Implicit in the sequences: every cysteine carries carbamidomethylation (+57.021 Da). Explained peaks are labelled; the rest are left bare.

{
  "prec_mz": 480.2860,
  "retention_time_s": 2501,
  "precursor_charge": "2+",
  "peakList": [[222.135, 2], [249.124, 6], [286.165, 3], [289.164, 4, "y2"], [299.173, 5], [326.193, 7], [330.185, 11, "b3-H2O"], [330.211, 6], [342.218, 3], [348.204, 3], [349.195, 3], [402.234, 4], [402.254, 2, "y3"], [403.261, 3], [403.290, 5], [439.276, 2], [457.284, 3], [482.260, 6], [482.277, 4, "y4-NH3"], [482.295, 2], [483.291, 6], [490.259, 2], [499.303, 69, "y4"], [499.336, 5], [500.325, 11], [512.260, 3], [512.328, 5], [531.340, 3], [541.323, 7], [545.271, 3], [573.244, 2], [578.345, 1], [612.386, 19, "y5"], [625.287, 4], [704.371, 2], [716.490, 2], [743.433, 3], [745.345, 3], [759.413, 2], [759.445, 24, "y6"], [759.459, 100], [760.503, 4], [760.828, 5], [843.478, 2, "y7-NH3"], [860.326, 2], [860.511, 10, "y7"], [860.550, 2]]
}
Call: VTFLPLNR
Confidence: 99%
Modifications: none; Calculated mass: 958.5600 Da; Precursor mass error: -2.7 ppm; Share of listed intensity explained: 38%; Cleavages seen: 6 of 7; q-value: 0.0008; Stretches of unproven order: N7-R8

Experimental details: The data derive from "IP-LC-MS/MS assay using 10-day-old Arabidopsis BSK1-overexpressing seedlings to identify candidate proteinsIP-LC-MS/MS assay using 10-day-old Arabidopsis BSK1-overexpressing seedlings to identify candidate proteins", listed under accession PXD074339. The specimen is from Arabidopsis thaliana. The sample: material: seedlings; time: 10 days; extract: anti-GFP immunoprecipitation. Protease used: trypsin. Fragmentation: CID; instrument: timsTOF Pro.